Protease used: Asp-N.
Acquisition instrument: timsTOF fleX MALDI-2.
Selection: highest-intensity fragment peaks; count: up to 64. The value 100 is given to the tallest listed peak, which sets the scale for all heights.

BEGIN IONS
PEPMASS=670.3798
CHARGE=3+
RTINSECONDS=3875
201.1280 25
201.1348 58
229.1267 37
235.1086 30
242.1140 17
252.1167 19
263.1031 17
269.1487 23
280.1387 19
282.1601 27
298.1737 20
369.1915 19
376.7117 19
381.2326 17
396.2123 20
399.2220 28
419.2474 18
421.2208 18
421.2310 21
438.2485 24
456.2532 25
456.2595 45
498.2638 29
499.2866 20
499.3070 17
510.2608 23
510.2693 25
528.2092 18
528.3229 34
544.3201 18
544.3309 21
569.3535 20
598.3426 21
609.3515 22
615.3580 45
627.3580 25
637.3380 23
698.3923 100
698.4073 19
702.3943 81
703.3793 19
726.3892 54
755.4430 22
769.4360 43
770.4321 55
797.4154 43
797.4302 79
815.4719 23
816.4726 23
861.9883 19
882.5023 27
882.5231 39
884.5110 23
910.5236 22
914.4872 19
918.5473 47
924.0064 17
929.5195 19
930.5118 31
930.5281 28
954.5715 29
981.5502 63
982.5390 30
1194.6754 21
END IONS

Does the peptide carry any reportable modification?
Modifications to report: none.

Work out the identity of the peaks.
| m/z | ion |
|---|---|
| 399.2220 | b8++ |
| 438.2485 | b4-H2O |
| 456.2595 | b4 |
| 510.2693 | b5-NH3 |
| 544.3201 | y5 |
| 598.3426 | y6-NH3 |
| 615.3580 | y6 |
| 637.3380 | b6-H2O |
| 698.3923 | a7 |
| 702.3943 | y7 |
| 726.3892 | b7 |
| 769.4360 | a8 |
| 797.4302 | b8 |
| 815.4719 | y8 |
| 816.4726 | y8 13C |
| 882.5023 | y18-NH3++ |
| 882.5231 | a9 |
| 910.5236 | b9 |
| 929.5195 | y9 |
| 981.5502 | b10 |
| 1194.6754 | b12 |

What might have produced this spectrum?
EVARAQAALAVNISAARGLQ (0.99)

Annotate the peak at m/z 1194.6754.
The ion b12 gives the peak at m/z 1194.6754; it corresponds to the first 12 residues (EVARAQAALAVN), charge 1+.